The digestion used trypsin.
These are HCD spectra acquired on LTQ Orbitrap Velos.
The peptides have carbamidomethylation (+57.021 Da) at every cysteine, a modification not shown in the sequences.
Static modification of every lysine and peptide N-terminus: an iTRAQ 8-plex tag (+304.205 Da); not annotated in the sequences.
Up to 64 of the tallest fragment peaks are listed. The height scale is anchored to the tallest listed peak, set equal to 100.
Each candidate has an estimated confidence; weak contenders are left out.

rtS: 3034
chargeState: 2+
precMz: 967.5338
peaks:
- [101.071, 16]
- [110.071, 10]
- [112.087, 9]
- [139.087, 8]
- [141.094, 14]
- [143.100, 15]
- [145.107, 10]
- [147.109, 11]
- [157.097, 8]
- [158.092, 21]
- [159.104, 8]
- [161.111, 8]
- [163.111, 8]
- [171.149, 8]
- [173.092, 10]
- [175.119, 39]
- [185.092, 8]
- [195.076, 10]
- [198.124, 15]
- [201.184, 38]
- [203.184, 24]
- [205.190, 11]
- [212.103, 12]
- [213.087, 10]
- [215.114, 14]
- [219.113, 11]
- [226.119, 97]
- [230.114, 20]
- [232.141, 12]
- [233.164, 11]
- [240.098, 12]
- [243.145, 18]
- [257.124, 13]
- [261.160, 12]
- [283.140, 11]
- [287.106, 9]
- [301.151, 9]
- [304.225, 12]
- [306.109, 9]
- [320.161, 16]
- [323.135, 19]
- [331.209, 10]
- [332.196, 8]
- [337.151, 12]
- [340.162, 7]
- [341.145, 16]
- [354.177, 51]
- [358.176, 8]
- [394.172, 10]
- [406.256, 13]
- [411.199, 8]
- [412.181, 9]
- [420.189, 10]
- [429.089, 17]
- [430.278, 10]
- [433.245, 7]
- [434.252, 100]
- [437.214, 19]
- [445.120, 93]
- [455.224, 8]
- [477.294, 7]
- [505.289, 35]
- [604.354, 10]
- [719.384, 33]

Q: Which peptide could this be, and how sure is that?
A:
1) EAVDPQQTAFIVVGR - 0.99

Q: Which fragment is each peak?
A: 434.25 (b1) | 354.18 (int(PQQ)) | 175.12 (y1) | 505.29 (b2) | 719.38 (b4) | 158.09 (y1-NH3) | 101.07 (imm. Q) | 320.16 (int(TAF)) | 341.15 (int(DPQ)) | 215.11 (y2-NH3) | 406.26 (a1) | 232.14 (y2) | 283.14 (int(QTA-H2O)) | 331.21 (y3) | 430.28 (y4) | 604.35 (b3) | 301.15 (int(QTA)) | 112.09 (imm. R-NH3) | 332.20 (int(AFI)) | 455.22 (int(PQQT)) | 358.18 (int(QQT)) | 433.25 (int(TAFI)) | 477.29 (a2) | 340.16 (int(QQT-H2O))